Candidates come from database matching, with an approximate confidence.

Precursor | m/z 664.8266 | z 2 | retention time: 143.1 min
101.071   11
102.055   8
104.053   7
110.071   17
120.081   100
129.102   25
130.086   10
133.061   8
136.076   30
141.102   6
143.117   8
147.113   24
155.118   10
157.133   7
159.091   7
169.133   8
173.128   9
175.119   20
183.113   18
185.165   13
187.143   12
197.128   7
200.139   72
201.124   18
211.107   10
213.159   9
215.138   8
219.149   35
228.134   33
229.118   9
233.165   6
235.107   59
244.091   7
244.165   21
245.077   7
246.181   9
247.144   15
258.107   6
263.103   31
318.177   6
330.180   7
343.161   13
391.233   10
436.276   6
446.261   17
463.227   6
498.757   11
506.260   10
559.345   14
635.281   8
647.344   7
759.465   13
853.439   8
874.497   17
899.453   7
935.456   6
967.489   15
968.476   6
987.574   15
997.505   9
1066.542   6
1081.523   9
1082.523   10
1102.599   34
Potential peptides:
1) DFVNSFIDFPK | 0.99
Mods: none | Elemental formula: C64H89N13O18 | Monoisotopic mass: 1327.6449 Da | Precursor error: -4.7 ppm | Matched intensity: 32% | Cleavages seen: 7 of 10 | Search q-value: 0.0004 | Taxon: Mus musculus | Observed mass: 1327.639 Da | Order not shown by the fragments: D1-F2, S5-I7
What each peak is: immonium F (120.081); y1-H2O (129.102); y1-NH3 (130.086); y1 (147.113); a2 (235.107); y2 (244.165); b2 (263.103); y3 (391.233); y4 (506.260); y7 (853.439); y8 (967.489)

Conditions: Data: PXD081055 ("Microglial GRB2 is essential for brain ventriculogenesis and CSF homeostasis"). The biological material was derived from Mus musculus. Whole brain lysed in RIPA, reduced, alkylated, chloroform/methanol precipitated, LysC/trypsin digested, C18 desalted; nanoLC (nanoACQUITY C18, 180 min gradient) on Q Exactive Plus, data-dependent top-20 HCD, label-free quantification. Sample conditions: material: whole brain; genotype: wild type (Grb2 fl/fl control). The peptides result from digestion with trypsin. Instrument: Q Exactive Plus (fragmentation by HCD).